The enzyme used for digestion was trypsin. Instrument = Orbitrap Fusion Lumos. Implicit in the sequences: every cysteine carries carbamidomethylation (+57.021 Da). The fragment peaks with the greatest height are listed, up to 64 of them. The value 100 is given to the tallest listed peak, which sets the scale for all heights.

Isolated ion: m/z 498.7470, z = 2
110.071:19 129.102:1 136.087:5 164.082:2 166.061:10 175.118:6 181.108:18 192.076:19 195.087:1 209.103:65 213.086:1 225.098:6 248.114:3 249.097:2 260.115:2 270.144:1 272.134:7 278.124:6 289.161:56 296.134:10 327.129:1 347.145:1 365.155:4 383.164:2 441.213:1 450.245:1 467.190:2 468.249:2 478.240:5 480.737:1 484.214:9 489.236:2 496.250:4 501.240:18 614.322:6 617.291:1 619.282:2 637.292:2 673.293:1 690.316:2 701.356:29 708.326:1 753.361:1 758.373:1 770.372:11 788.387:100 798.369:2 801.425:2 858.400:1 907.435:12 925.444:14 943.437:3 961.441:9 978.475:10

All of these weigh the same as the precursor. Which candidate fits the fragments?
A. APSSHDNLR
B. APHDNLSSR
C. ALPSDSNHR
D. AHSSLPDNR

Option D: AHSSLPDNR. Compare the matched b and y ions: 2 for A, 2 for B, 2 for C and 12 for D.

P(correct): 0.99
Assignments: {"y1": 175.118, "y2": 289.161, "y4": 501.240, "y5": 614.322, "y6": 701.356, "y7": 788.387, "y8": 925.444, "b2": 209.103, "b3": 296.134, "b4": 383.164, "b5": 496.250, "b7": 708.326, "y2-NH3": 272.134, "y4-NH3": 484.214, "y7-H2O": 770.372, "y8-H2O": 907.435, "b3-H2O": 278.124, "b4-H2O": 365.155, "b5-H2O": 478.240, "b7-H2O": 690.316, "a2": 181.108, "int. PD": 213.086, "int. HS": 225.098, "int. PDN": 327.129, "immonium H": 110.071}